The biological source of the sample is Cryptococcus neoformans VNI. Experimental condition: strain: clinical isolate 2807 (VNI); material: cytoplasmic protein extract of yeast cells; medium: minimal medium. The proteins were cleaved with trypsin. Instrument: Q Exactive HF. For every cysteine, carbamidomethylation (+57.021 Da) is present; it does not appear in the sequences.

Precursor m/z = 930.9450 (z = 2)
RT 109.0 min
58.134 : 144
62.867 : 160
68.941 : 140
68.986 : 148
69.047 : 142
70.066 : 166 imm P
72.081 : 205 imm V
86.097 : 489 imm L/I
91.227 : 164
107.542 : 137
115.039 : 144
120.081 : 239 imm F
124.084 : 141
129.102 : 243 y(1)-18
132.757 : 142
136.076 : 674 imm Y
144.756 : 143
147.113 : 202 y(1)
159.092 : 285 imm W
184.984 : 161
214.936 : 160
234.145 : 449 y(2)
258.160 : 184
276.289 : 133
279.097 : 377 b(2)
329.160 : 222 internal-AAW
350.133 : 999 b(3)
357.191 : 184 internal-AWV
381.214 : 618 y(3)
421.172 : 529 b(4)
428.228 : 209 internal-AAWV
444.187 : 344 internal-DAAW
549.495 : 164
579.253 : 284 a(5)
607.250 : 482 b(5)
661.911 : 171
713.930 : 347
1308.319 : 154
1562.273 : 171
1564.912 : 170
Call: YDAAWVYANSPEIFSK
Probability: 90%
Matched intensity: 68%
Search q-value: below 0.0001
Protein: Amidohydrolase (CNAG_02151, J9VSS1)
Position in protein: 889-904
Organism: Cryptococcus neoformans
Residues whose order the peaks leave open: Y1-D2, V6-I13